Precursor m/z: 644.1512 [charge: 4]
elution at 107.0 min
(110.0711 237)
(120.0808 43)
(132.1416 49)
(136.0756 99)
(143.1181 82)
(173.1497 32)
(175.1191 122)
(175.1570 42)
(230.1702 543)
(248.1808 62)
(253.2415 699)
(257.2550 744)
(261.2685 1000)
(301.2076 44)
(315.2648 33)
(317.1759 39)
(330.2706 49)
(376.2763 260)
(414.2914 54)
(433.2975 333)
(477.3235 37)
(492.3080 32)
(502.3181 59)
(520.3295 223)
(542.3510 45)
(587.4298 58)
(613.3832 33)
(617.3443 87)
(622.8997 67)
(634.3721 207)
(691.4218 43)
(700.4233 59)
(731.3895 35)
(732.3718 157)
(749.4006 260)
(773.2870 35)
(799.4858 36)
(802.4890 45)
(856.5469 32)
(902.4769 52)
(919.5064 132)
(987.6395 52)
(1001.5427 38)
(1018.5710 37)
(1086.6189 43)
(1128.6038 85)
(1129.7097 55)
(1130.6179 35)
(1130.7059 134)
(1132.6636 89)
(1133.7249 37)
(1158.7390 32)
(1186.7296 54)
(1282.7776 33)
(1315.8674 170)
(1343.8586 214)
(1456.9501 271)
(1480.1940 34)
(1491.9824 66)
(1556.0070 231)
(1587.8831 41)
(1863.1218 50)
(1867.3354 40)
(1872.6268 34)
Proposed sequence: [TMT6plex]-K[TMT6plex]K[TMT6plex]DANVIVVGLDNSGK[TMT6plex] (prob. 99%)
Modifications: a TMT 6/10/11-plex tag on the N-terminus, a TMT 6/10/11-plex tag on K1, a TMT 6/10/11-plex tag on K2 and a TMT 6/10/11-plex tag on K16
Share of listed intensity explained: 42%
Protein: ADP-ribosylation factor-like protein 6 (MGAL_10B038969, A0A8B6FX86)
Position in protein: 15-30
Peak annotations: 230.1702 tag ion | 376.2763 y_1 | 433.2975 y_2 | 502.3181 y_3-H2O | 520.3295 y_3 | 587.4298 b_1 | 617.3443 y_4-NH3 | 622.8997 b_5^2+ | 634.3721 y_4 | 731.3895 y_5-H2O | 732.3718 y_5-NH3 | 749.4006 y_5 | 856.5469 b_10^2+ | 902.4769 y_7-NH3 | 919.5064 y_7 | 1001.5427 y_8-NH3 | 1018.5710 y_8 | 1315.8674 a_6 | 1343.8586 b_6 | 1456.9501 b_7 | 1556.0070 b_8

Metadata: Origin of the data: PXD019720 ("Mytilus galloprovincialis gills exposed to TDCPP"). Organism of origin: Mytilus galloprovincialis. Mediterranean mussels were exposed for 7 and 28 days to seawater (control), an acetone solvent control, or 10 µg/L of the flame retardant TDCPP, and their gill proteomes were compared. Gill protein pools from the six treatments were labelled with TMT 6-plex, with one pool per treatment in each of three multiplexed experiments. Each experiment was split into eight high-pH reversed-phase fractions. enzyme=trypsin. Mass spectrometer: LTQ Orbitrap Elite.